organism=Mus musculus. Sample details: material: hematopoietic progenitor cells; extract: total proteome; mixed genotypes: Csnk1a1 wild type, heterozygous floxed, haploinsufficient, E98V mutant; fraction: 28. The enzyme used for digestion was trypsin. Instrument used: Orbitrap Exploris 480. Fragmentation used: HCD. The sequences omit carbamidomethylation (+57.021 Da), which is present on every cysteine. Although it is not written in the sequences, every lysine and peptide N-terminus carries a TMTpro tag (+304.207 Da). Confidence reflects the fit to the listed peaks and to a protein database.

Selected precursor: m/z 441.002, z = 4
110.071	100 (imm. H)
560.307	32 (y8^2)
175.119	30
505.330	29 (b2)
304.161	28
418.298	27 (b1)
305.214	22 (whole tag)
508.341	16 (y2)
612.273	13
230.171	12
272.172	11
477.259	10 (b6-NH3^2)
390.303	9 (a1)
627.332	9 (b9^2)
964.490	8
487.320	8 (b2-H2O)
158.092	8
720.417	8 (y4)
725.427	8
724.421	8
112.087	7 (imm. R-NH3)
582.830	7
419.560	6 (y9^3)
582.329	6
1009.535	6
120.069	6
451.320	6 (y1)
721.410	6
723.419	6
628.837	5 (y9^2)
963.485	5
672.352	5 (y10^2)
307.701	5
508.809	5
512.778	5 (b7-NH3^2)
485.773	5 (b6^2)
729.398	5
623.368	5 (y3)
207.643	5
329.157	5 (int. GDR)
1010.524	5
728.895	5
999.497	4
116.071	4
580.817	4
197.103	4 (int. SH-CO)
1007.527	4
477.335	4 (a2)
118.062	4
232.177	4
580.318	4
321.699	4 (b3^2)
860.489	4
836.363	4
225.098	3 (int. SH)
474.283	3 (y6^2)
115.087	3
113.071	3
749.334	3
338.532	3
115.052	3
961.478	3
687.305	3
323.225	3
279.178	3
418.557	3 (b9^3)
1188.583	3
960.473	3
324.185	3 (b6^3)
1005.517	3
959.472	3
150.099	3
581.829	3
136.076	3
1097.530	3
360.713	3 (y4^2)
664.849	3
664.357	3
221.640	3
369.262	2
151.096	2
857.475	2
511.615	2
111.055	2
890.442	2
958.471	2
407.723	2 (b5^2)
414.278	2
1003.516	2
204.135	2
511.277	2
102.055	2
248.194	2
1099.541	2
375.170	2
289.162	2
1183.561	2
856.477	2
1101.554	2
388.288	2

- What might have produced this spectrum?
  LSHGDRAPDGK
Assignment confidence: very strong, 99%

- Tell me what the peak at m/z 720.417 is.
  m/z 720.417 is y4: the last 4 residues (PDGK), charge 1+.

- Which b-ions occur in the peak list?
  b1, b2, b3, b5, b6 and b9.